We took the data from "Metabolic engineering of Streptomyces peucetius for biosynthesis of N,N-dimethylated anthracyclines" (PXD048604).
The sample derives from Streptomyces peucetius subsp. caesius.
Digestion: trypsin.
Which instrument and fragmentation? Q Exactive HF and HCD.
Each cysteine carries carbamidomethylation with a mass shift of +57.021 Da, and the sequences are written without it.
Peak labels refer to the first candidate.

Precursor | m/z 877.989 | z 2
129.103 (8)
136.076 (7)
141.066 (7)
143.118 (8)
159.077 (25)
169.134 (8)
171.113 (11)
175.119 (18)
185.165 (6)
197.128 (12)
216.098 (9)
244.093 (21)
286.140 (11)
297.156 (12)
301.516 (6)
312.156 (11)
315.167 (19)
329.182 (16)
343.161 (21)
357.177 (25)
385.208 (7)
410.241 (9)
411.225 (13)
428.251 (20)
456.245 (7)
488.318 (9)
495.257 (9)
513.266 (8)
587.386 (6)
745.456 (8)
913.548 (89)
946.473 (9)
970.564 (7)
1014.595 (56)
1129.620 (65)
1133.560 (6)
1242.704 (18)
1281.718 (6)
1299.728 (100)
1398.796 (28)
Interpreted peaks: internal AS-H2O = 141.066; a2 = 143.118; internal AS = 159.077; b2 = 171.113; y1 = 175.119; internal GN[Deamidated]A = 244.093; b3 = 286.140; a4 = 329.182; internal GN[Deamidated]AV = 343.161; b4 = 357.177; internal VGLD = 385.208; a5 = 428.251; b5 = 456.245; y4 = 488.318; b6-H2O = 495.257; b6 = 513.266; y5 = 587.386; y7 = 745.456; y9 = 913.548; y10 = 1014.595; y11 = 1129.620; y12 = 1242.704; y13-H2O = 1281.718; y13 = 1299.728; y14 = 1398.796
Interpretation: IGN[Deamidated]AVGLDTPASAVSLLR
Reliability: 98%
Explained intensity: 81% | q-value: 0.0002 | Species: Streptomyces peucetius